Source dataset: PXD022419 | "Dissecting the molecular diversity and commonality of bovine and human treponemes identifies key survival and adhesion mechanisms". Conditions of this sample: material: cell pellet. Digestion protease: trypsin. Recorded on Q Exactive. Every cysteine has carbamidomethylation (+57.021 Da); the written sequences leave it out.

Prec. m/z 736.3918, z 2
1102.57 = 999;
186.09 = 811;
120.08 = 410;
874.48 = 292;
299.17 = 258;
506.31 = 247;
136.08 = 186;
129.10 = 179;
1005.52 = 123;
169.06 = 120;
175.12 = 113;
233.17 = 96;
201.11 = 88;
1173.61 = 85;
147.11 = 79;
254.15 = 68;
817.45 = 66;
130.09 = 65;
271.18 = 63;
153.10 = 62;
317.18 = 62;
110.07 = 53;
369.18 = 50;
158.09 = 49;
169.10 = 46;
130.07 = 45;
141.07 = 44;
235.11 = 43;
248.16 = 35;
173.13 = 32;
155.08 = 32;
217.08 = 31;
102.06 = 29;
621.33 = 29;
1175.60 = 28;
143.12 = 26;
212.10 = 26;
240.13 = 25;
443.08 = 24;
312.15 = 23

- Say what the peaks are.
  175.12,y1 +R
506.31,y4 +IAF
621.33,y5 +D
817.45,y7 +PV
874.48,y8 +G
1005.52,y9 +M
1102.57,y10 +P
1173.61,y11 +A
186.09,b2 +AN
299.17,b3 +I
169.06,b2-NH3
158.09,a2
271.18,a3
155.08,internal GP
169.10,internal AP
254.15,internal GPV
312.15,internal PVD
369.18,internal GPVD
120.08,F immonium

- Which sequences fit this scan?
  ANIAPMGPVDIAFR
Assignment confidence: 0.99

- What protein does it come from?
  ECF transporter S component (FUT82_15280, A0A0B7H038, Treponema phagedenis), residues 71 to 84.

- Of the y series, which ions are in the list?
  y1, y4, y5, y7, y8, y9, y10 and y11.

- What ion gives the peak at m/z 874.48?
  m/z 874.48 is labelled y8, which refers to the last 8 residues (GPVDIAFR), charge 1+.

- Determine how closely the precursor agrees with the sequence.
  Theoretical m/z 736.3899; mass error +2.5 ppm.